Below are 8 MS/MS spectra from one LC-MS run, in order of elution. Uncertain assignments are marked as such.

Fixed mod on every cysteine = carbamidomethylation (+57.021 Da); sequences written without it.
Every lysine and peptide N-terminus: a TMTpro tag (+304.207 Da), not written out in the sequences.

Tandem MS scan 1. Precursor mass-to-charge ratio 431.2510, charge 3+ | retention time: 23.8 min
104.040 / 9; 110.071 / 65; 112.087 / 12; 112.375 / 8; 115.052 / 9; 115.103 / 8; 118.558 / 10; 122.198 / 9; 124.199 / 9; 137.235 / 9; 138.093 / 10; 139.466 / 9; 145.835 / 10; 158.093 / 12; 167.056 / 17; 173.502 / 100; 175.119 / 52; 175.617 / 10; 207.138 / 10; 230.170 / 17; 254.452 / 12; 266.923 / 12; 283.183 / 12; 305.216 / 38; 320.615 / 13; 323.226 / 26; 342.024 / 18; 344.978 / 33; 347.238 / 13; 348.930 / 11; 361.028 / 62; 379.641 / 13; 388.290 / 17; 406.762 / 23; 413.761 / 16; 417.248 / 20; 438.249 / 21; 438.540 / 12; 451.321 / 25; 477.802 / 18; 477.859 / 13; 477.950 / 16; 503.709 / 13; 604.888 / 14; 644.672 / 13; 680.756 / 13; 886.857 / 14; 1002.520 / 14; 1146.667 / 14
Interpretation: none found
Measured neutral mass: 1290.731 Da

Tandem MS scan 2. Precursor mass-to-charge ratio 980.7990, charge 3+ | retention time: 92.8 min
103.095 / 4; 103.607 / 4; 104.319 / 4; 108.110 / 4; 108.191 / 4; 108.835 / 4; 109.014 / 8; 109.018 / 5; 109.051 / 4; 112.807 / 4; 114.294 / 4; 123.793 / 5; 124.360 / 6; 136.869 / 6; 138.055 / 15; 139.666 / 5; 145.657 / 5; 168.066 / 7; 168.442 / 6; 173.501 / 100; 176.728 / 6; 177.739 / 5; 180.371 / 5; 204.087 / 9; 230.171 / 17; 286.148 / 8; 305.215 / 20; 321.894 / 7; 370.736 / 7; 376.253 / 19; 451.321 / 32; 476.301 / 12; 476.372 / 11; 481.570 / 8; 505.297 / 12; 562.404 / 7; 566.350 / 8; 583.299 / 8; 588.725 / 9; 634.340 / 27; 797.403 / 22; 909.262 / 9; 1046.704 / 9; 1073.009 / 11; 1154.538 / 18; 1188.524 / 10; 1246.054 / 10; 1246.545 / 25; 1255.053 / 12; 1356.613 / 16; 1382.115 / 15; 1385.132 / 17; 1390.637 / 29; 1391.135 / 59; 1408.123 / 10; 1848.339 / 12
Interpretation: AEEYPEEAEEREESTSGFDK
Certainty: fairly confident
Error: -1.8 ppm
Measured neutral mass: 2939.375 Da
Residues whose order the peaks leave open: P5-F18
Peak assignments:
ion	m/z
y1	451.321
y2	566.350
b1	376.253
b2	505.297
b3	634.340
b4	797.403
cleaved tag	305.215

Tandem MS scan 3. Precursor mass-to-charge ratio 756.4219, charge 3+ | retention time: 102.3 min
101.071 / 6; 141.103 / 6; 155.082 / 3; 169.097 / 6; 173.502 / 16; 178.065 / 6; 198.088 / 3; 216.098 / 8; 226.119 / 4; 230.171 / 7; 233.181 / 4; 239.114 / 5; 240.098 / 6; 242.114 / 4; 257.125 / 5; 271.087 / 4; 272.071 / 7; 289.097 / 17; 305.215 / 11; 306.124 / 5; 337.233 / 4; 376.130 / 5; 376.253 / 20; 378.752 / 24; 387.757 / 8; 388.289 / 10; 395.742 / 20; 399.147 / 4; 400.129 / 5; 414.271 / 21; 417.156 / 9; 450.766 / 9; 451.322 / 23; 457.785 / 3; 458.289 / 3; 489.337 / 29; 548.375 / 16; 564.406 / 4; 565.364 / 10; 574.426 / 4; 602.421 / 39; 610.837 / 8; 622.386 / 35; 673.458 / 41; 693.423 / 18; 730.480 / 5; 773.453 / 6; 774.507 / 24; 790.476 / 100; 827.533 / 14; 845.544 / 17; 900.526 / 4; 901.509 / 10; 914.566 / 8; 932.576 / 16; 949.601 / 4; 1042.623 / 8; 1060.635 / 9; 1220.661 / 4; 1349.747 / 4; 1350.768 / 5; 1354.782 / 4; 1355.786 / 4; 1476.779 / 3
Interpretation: no reliable match
Measured neutral mass: 2266.244 Da
Part of the spectrum fits: ALLATASQCQQPAGNK (3+, m/z 756.09): y1 451.322, b2 489.337, y2 565.364, b3 602.421, y3 622.386, b4 673.458, y4 693.423, b5 774.507, y5 790.476, b6 845.544, b7 932.576, b8 1060.635, b9 1220.661, b11 1476.779

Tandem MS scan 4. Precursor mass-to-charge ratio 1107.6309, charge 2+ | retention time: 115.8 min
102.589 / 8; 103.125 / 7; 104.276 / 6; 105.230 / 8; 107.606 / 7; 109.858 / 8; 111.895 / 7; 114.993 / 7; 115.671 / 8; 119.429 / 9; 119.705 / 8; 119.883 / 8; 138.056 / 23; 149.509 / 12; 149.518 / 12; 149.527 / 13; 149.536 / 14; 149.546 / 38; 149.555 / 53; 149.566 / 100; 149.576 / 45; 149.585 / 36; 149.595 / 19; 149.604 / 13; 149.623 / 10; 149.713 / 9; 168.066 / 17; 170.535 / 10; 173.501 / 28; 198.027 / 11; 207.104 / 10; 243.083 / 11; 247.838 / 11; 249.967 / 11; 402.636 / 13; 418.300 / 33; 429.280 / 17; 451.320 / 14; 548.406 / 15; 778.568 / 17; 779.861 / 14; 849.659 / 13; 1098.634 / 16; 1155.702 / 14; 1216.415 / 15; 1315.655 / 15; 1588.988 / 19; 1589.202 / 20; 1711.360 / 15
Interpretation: unassigned
Measured neutral mass: 2213.247 Da

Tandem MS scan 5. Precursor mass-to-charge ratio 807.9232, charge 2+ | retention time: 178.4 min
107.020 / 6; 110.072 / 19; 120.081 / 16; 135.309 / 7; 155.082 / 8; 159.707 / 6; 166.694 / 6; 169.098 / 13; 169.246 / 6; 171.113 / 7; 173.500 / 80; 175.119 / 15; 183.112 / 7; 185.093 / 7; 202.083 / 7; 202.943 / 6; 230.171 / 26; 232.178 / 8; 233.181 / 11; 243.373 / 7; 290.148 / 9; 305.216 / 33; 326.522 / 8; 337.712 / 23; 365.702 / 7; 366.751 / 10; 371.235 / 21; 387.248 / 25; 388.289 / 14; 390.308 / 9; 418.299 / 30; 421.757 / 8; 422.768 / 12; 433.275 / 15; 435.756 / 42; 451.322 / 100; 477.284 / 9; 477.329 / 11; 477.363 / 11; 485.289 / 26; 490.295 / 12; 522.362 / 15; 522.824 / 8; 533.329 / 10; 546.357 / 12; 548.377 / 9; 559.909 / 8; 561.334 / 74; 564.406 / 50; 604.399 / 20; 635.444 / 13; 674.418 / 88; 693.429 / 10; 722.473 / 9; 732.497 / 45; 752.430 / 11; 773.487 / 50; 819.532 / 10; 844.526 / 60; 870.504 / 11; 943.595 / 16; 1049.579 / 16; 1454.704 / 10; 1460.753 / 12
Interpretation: unidentified
Measured neutral mass: 1613.832 Da

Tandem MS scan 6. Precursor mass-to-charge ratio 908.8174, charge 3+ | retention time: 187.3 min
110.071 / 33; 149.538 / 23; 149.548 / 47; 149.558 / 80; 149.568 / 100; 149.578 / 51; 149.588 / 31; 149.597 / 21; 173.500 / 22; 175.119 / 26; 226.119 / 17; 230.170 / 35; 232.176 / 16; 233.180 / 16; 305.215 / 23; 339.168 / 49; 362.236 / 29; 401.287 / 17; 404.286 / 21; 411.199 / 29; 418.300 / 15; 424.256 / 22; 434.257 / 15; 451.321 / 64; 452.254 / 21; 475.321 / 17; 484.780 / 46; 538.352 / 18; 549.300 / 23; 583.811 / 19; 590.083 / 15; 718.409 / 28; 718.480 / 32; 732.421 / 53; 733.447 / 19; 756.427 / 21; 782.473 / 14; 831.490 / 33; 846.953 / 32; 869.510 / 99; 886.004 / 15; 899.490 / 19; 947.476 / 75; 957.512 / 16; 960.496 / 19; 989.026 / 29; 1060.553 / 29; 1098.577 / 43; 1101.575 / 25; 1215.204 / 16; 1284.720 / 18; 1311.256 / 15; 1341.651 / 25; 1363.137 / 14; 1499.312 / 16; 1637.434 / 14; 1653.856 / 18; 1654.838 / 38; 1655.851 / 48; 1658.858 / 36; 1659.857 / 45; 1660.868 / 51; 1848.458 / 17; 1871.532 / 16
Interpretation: GAALDVHESEPFSFSQGPLK
Certainty: tentative
Measured neutral mass: 2723.430 Da
Peak assignments:
ion	m/z
y1	451.321
y4	718.480
b1	362.236
b5	732.421
b6	831.490
b7^2	484.780
b8^2	549.300
b9-H2O^2	583.811
imm. H	110.071
cleaved tag	305.215

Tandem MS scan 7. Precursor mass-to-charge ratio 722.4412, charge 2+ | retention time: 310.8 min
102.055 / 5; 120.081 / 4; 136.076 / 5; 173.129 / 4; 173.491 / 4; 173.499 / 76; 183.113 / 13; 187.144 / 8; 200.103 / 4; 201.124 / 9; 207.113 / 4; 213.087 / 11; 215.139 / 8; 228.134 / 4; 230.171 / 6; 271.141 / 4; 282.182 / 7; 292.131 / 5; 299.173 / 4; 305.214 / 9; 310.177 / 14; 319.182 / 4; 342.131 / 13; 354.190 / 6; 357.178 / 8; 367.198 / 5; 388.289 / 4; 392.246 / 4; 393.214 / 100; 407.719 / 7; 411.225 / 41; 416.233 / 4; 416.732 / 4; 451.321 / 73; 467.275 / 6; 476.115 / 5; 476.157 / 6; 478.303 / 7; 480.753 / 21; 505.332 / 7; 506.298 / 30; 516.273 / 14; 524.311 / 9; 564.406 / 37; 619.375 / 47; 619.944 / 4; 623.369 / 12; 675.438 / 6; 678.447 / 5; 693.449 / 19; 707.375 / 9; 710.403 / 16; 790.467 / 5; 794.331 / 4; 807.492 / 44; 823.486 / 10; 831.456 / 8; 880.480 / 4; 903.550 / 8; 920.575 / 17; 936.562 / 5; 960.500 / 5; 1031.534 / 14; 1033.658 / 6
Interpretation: unassigned
Measured neutral mass: 1442.868 Da

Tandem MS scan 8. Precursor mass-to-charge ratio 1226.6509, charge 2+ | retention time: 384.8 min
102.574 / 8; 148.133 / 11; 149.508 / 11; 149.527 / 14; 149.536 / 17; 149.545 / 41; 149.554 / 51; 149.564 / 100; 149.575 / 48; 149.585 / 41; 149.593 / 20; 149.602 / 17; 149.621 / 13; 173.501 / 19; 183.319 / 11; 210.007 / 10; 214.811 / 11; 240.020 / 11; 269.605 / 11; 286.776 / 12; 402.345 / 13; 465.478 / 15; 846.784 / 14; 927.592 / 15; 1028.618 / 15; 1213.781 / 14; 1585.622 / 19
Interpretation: unidentified
Measured neutral mass: 2451.287 Da

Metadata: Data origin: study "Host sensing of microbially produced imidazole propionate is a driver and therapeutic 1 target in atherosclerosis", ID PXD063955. Sample from Mus musculus. Cells lysed in 2% SDS/TCEP buffer with protease and phosphatase inhibitors, boiled, clarified; protein digested and analysed by LC-MS/MS on an Orbitrap Fusion, likely isobaric-labelled multiplexes with peptide fractions. Peptides were produced with trypsin as the protease. Fragmentation: HCD; instrument: Orbitrap Fusion.